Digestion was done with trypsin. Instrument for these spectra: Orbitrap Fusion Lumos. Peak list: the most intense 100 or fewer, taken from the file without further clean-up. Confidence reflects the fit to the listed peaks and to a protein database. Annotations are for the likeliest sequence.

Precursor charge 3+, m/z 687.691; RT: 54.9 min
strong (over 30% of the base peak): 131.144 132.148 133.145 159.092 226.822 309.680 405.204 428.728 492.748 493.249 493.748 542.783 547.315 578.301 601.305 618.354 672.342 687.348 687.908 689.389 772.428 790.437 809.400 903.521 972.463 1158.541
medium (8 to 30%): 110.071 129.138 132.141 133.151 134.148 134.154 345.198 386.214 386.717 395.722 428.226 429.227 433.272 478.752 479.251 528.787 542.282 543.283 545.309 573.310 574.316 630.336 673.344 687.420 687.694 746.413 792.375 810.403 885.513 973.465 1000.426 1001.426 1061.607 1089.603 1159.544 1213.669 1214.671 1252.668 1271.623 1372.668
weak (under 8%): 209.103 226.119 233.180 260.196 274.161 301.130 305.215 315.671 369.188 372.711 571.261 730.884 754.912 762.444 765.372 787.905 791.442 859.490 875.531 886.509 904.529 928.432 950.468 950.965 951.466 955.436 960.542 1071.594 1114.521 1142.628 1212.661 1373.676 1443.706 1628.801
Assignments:
* 110.071 = H immonium
* 129.138 = reporter ion
* 131.144 = reporter ion
* 132.141 = reporter ion
* 132.148 = reporter ion
* 133.145 = reporter ion
* 133.151 = reporter ion
* 134.148 = reporter ion
* 134.154 = reporter ion
* 159.092 = W immonium
* 209.103 = int. HA
* 301.130 = int. YH
* 305.215 = tag ion
* 369.188 = y(3)-NH3
* 386.214 = y(3)
* 405.204 = y(7)²⁺
* 433.272 = b(1)
* 547.315 = b(2)
* 571.261 = y(9)-NH3²⁺
* 601.305 = y(5)
* 618.354 = b(3)
* 672.342 = y(6)
* 673.344 = y(6) M+1
* 687.694 = prec³⁺
* 689.389 = b(4)
* 730.884 = b(10)²⁺
* 762.444 = a(5)
* 772.428 = b(5)-H2O
* 787.905 = b(11)²⁺
* 790.437 = b(5)
* 791.442 = b(5) M+1
* 792.375 = y(7)-NH3
* 809.400 = y(7)
* 810.403 = y(7) M+1
* 875.531 = a(6)
* 885.513 = b(6)-H2O
* 886.509 = b(6)-H2O M+1
* 903.521 = b(6)
* 904.529 = b(6) M+1
* 955.436 = y(8)-NH3
* 972.463 = y(8)
* 973.465 = y(8) M+1
* 1061.607 = a(7)
* 1071.594 = b(7)-H2O
* 1089.603 = b(7)
* 1158.541 = y(9)
* 1159.544 = y(9) M+1
* 1252.668 = b(8)
* 1271.623 = y(10)
* 1372.668 = y(11)
* 1373.676 = y(11) M+1
* 1443.706 = y(12)
* 1628.801 = y(14)
Proposed peptide: [TMTpro]-QNAATLWYHANTPNR [99%]
Formula: C85[13C]7H138N26[15N]2O26
Matched intensity: 58%
Precursor neutral mass: 2060.051 Da
Order taken from the database: P13-R15